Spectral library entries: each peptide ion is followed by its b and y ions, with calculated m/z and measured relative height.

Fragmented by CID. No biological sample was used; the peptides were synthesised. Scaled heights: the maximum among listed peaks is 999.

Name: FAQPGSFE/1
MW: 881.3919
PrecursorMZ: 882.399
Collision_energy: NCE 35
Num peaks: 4
536.235 999 y(5)
588.278 50 b(6)
664.294 100 y(6)
735.346 200 b(7)

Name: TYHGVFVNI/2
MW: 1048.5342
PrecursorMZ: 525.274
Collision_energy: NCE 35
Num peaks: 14
230.103 10 b(4)²⁺
246.145 470 y(2)
345.213 100 y(3)
393.219 10 y(7)²⁺
402.177 70 b(3)
459.727 559 b(8)²⁺
474.751 20 y(8)²⁺
492.282 230 y(4)
558.267 320 b(5)
648.372 20 y(6)
705.336 230 b(6)
785.430 30 y(7)
804.404 999 b(7)
918.447 410 b(8)

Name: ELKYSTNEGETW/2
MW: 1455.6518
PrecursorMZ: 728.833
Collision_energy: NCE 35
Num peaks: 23
205.097 40 y(1)
243.134 40 b(2)
306.145 839 y(2)
371.229 110 b(3)
418.711 10 b(7)²⁺
435.187 40 y(3)
492.209 220 y(4)
534.292 240 b(4)
576.264 70 b(10)²⁺
607.770 130 y(10)²⁺
621.251 420 y(5)
626.788 559 b(11)²⁺
664.312 40 y(11)²⁺
722.372 20 b(6)
735.294 60 y(6)
836.342 440 y(7)
923.374 310 y(8)
965.457 380 b(8)
1022.479 90 b(9)
1086.438 649 y(9)
1151.521 999 b(10)
1214.532 260 y(10)
1252.569 709 b(11)

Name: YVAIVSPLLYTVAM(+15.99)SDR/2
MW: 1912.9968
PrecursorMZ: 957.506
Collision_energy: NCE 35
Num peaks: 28
334.176 100 b(3)
377.178 50 y(3)
447.260 200 b(4)
524.213 60 y(4)
546.329 190 b(5)
595.250 150 y(5)
633.361 170 b(6)
641.329 20 y(11)²⁺
684.845 20 y(12)²⁺
694.319 80 y(6)
730.413 10 b(7)
734.379 20 y(13)²⁺
790.921 70 y(14)²⁺
795.367 260 y(7)
826.440 140 y(15)²⁺
843.497 90 b(8)
1071.514 70 y(9)
1119.645 90 b(10)
1184.598 30 y(10)
1220.693 50 b(11)
1281.651 869 y(11)
1319.761 50 b(12)
1368.683 999 y(12)
1390.798 50 b(13)
1467.751 430 y(13)
1537.833 30 b(14)
1580.835 30 y(14)
1651.872 20 y(15)

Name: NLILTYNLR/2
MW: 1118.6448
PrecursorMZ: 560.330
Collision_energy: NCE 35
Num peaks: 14
175.119 10 y(1)
228.134 170 b(2)
288.203 20 y(2)
341.218 599 b(3)
402.246 60 y(3)
446.766 50 y(7)²⁺
454.302 170 b(4)
503.308 30 y(8)²⁺
565.309 100 y(4)
666.357 360 y(5)
718.413 20 b(6)
779.441 999 y(6)
892.525 450 y(7)
945.540 20 b(8)

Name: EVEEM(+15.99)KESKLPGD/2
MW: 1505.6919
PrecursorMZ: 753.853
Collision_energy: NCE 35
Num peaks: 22
288.119 589 y(3)
381.671 10 b(6)²⁺
401.203 90 y(4)
487.203 30 b(4)
510.755 10 y(9)²⁺
529.298 60 y(5)
553.755 30 b(9)²⁺
575.276 70 y(10)²⁺
610.297 70 b(10)²⁺
616.330 100 y(6)
634.239 50 b(5)
639.798 110 y(11)²⁺
658.824 70 b(11)²⁺
687.334 120 b(12)²⁺
745.373 999 y(7)
762.334 30 b(6)
873.468 80 y(8)
891.376 20 b(7)
978.408 20 b(8)
1020.503 70 y(9)
1106.503 130 b(9)
1219.588 619 b(10)